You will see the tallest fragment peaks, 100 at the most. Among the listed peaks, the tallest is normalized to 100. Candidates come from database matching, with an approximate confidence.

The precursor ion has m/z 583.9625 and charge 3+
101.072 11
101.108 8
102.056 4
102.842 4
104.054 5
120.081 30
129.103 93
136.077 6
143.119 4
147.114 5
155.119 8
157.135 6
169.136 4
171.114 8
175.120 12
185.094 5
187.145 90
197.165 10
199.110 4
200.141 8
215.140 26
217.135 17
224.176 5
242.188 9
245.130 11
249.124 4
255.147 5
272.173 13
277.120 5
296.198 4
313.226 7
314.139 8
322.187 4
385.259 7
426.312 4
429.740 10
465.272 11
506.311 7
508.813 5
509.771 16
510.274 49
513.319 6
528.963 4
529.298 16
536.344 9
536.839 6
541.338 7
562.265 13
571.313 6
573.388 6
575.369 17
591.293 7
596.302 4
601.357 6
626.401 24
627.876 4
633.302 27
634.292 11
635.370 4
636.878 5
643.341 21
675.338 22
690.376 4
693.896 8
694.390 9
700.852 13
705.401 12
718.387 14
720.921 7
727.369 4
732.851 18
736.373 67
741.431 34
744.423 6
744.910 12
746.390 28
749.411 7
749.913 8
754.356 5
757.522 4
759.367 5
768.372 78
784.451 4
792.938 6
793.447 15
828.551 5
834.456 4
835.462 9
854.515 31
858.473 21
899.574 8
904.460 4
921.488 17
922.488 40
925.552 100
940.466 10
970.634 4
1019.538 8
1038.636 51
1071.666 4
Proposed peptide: TLADSAM[Oxidation]DEVIAWRR (high)
Mods: oxidation on M7
Mass error: +8.0 ppm
Share of listed intensity explained: 26%
Bonds covered: 6 of 14
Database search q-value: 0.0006
Organism: Acididesulfobacillus acetoxydans
Neutral mass: 1748.866 Da
Peak annotations:
mz,ion
175.120,y_1
465.272,y_7(2+)
596.302,y_9(2+)
675.338,y_11(2+)
732.851,y_12(2+)
768.372,y_13(2+)
215.140,b_2
571.313,y_4-17
643.341,y_11-64(2+)
700.852,y_12-64(2+)
736.373,y_13-64(2+)
759.367,y_13-18(2+)
187.145,a_2
102.056,immonium E
104.054,immonium M
Probable second peptide in the scan: KLALDLQIPR, 2+, precursor 583.87. Ions: b_2 242.188, y_2 272.173, b_3 313.226, y_3 385.259, b_4 426.312, y_4 513.319, b_5 541.338, y_5 626.401, y_6 741.431, y_7 854.515, y_8 925.552, y_9 1038.636

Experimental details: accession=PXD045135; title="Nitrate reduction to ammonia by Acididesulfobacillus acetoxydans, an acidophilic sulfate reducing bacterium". Sampled organism(s): Acididesulfobacillus acetoxydans. Experimental condition: strain: DSM 29876; material: cells; medium: anoxic basal medium with glycerol and yeast extract; time: mid-exponential phase; treatment: nitrate as electron acceptor (20 mM nitrate). Digestion was done with trypsin. The fragmentation method was HCD, and the measurements were made on Orbitrap Exploris 480.